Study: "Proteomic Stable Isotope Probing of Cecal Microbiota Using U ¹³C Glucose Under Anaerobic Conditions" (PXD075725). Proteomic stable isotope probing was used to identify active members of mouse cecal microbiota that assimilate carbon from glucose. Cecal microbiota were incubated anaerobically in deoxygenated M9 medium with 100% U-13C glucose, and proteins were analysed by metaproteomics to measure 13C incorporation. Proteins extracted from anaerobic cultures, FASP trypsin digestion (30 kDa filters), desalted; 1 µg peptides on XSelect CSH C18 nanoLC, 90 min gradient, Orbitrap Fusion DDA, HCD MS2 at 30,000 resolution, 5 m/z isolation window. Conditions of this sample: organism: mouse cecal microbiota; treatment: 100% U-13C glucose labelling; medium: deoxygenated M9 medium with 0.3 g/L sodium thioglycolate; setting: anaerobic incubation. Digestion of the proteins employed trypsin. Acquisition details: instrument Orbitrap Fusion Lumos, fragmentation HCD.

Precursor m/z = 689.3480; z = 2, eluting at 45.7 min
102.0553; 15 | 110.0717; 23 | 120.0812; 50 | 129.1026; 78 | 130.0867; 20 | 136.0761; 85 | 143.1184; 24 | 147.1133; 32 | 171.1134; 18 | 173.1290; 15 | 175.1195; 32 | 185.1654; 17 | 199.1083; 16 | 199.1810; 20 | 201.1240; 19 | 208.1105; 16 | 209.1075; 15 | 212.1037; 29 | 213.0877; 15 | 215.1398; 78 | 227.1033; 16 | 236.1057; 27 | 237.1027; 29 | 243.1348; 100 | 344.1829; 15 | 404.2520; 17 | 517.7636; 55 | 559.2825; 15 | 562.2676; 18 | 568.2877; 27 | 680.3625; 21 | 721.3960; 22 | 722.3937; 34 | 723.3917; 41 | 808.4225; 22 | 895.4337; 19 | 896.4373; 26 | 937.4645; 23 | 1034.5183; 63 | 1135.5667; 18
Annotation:
147.1133	y1 +K
404.2520	y4 +SGL
680.3625	y6 +FE
808.4225	y7 +Q
937.4645	y8 +E
1034.5183	y9 +P
517.7636	y9^2
1135.5667	y10 +T
568.2877	y10^2
243.1348	b2 +LE
344.1829	b3 +T
129.1026	y1-18
130.0867	y1-17
559.2825	y10-18^2
215.1398	a2
143.1184	int GL-28
171.1134	int GL
199.1083	int TP
227.1033	int PE
102.0553	immonium E
120.0812	immonium F
Proposed peptide: LETPEQFESGLK
Match confidence: high
Could also be: none in contention
Modifications: none
Molecular formula: C61H96N14O22
Calculated monoisotopic mass: 1376.6824 Da
Precursor mass error: -0.7 ppm
Intensity explained: 59%
Residues whose order the peaks leave open: L1-E2, F7-E8, S9-L11